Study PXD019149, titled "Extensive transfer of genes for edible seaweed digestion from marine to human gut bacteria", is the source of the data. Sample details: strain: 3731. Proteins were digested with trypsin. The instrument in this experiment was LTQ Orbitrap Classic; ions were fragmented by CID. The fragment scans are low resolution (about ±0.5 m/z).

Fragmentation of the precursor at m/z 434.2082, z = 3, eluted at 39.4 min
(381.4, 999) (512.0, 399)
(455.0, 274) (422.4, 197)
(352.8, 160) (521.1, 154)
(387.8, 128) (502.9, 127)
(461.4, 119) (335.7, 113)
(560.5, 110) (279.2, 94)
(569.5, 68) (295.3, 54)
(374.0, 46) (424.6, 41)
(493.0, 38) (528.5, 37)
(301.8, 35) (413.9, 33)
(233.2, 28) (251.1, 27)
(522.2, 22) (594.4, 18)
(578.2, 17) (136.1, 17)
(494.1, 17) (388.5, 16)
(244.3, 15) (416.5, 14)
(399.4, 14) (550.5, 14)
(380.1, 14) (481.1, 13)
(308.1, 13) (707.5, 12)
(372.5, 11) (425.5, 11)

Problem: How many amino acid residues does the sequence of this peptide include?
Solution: Residues: 11.

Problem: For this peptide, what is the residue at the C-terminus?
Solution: R = arginine.

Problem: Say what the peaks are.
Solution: 512.0 -> y9++, 387.8 -> y7++, 502.9 -> y9-H2O++, 461.4 -> y8++, 335.7 -> y9-H2O+++, 560.5 -> y10-H2O++, 279.2 -> b2+, 569.5 -> y10++, 301.8 -> y5++, 251.1 -> a2+

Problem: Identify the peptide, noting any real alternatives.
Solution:
1. YDTFGDDALKR (90%)

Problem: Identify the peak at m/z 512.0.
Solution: Ion y9++ is the peak at m/z 512.0: the last 9 residues (TFGDDALKR), charge 2+.